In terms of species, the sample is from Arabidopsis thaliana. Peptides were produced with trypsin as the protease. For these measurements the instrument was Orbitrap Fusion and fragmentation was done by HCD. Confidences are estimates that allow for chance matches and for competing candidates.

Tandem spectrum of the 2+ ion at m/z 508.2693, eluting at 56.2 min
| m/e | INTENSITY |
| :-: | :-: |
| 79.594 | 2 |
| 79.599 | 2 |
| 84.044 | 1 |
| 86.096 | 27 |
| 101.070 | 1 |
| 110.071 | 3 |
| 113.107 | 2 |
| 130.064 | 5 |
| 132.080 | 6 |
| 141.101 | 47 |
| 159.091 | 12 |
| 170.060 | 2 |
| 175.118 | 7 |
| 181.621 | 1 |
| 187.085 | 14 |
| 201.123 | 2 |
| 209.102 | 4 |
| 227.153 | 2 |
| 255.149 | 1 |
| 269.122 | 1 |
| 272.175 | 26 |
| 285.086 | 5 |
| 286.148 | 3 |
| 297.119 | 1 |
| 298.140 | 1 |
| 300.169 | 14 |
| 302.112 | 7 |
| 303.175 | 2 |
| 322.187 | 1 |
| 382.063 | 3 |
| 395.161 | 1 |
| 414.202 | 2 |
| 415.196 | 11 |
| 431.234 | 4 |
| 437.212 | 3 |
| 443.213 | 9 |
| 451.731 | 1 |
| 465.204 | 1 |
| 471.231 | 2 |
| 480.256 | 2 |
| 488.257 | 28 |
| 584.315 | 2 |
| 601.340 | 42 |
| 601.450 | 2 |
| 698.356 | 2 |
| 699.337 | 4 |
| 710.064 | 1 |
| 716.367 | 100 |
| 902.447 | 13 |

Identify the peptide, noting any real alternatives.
{"LWDLGQQR": "confident, 99%"}

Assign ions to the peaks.
y6+ at 716.37; y5+ at 601.34; y4+ at 488.26; imm L/I at 86.10; a2+ at 272.18; b2+ at 300.17; y7+ at 902.45; imm W at 159.09; b3+ at 415.20; y7-NH3++ at 443.21; y1+ at 175.12; internal-WD at 302.11; y3+ at 431.23; y6-NH3+ at 699.34; y2-NH3+ at 286.15; y2+ at 303.18; y5-NH3+ at 584.32; y6-H2O+ at 698.36; y4-NH3+ at 471.23; imm Q at 101.07; imm Q-NH3 at 84.04; y7++ at 451.73

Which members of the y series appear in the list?
y1, y2, y3, y4, y5, y6 and y7.

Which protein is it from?
(thale cress) hypothetical protein (AXX17_At3g04570, A0A384LLQ1), residues 281 to 288 (other genes whose proteins hold it: 2).